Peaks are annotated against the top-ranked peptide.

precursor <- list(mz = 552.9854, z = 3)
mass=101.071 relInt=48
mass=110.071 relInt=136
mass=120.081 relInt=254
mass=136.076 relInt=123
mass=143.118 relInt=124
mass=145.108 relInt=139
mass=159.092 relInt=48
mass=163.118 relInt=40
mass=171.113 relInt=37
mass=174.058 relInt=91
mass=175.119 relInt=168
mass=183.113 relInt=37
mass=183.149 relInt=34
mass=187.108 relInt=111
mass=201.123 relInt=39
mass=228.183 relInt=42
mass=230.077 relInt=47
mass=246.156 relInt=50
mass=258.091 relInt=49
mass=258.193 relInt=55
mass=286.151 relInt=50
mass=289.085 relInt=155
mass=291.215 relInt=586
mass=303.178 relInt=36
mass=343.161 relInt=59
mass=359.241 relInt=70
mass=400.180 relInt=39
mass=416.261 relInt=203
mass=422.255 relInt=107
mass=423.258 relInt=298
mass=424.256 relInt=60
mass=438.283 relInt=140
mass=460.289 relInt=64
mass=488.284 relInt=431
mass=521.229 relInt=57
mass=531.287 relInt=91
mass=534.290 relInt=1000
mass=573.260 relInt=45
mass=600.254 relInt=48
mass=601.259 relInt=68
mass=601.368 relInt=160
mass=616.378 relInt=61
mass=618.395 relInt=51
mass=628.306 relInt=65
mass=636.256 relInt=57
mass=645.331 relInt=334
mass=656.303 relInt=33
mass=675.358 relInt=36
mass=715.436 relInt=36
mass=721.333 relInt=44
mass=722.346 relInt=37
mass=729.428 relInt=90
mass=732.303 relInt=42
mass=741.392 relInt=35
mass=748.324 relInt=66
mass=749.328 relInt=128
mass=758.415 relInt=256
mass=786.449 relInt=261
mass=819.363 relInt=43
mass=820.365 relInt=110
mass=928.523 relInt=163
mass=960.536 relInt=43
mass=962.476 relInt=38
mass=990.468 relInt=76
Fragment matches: y1 +R = 175.119, y2 +Q = 303.178, y3 +L = 416.261, y4 +D = 531.287, y5 +N = 645.331, y6 +I = 758.415, y8 +GL = 928.523, b1 +[+144.1021]-T = 246.156, b2 +L = 359.241, b3 +E = 488.284, b4 +L = 601.368, b5 +Q = 729.428, b6 +G = 786.449, y2-NH3 = 286.151, y5-NH3 = 628.306, y6-NH3 = 741.392, a3 = 460.289, internal IND = 343.161, imm(Q) = 101.071, tag ion = 145.108
Plausible peptides:
1. [+144.1021]-TLELQGLINDLQR	0.99
Mods: an iTRAQ 4-plex tag on the N-terminus
Precursor error: +0.9 ppm
Bond coverage: 12 of 12
From protein: Desmoplakin (Dsp, E9Q557)
Location: 1775-1787
Species: Mus musculus
Observed mass: 1655.934 Da
Residues whose order the peaks leave open: none

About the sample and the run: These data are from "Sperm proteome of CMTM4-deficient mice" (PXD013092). Organism: Mus musculus. The enzyme used for digestion was trypsin. The instrument was Q Exactive.